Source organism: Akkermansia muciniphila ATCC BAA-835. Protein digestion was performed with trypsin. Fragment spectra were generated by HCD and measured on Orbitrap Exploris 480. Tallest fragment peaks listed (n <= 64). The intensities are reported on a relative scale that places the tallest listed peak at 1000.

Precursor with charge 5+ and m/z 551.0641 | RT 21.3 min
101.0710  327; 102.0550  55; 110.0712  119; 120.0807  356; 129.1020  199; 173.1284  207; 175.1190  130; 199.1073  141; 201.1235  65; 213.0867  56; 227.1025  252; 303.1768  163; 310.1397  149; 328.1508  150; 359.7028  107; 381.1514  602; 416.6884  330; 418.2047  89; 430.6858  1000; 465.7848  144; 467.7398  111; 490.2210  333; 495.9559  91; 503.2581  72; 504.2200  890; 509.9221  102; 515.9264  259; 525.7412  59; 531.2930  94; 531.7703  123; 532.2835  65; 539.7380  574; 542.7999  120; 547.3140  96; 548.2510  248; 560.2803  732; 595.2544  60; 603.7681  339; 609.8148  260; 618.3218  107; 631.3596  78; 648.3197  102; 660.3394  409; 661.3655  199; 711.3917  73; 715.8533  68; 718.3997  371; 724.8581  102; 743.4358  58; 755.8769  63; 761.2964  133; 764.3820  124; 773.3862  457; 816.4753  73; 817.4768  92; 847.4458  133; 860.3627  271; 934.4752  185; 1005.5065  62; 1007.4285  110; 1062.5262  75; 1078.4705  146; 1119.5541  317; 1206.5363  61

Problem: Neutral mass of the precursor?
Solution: 2750.284 Da = 5 × (m/z − 1.00728).

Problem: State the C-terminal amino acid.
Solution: That is arginine (R).

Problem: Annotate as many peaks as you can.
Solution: 175.1190 [y1 +R], 718.3997 [y6], 359.7028 [y6++], 847.4458 [y7 +E], 934.4752 [y8 +S], 467.7398 [y8++], 1005.5065 [y9 +A], 503.2581 [y9++], 1062.5262 [y10 +G], 531.7703 [y10++], 1119.5541 [y11 +G], 560.2803 [y11++], 609.8148 [y12++ +V], 660.3394 [y13++ +T], 724.8581 [y14++ +E], 773.3862 [y15++ +P], 515.9264 [y15+++], 761.2964 [b7], 381.1514 [b7++], 860.3627 [b8 +V], 430.6858 [b8++], 1007.4285 [b9 +F], 504.2200 [b9++], 1078.4705 [b10 +A], 539.7380 [b10++], 1206.5363 [b11 +Q], 603.7681 [b11++], 715.8533 [y14-H2O++], 764.3820 [y15-H2O++], 595.2544 [b11-NH3++], 173.1284 [TV-CO internal], 199.1073 [PE-CO internal], 201.1235 [TV internal], 227.1025 [PE internal], 310.1397 [PET-H2O internal], 328.1508 [PET internal], 101.0710 [imm(Q)], 102.0550 [imm(E)], 110.0712 [imm(H)], 120.0807 [imm(F)]

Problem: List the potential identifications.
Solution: HEQHGGDVFAQPETVGGASEGPFNKR, probability 99%

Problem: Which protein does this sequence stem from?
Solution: Uncharacterized protein (Amuc_1129, B2UR70), residues 140 to 165.

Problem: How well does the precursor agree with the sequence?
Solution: The m/z should be 551.0632 in theory, so the error is +1.6 ppm.

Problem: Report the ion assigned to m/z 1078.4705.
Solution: You are looking at b10 at m/z 1078.4705, which corresponds to the first 10 residues (HEQHGGDVFA), charge 1+.

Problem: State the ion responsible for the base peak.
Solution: You are looking at b8++ at m/z 430.6858, which corresponds to the first 8 residues (HEQHGGDV), charge 2+.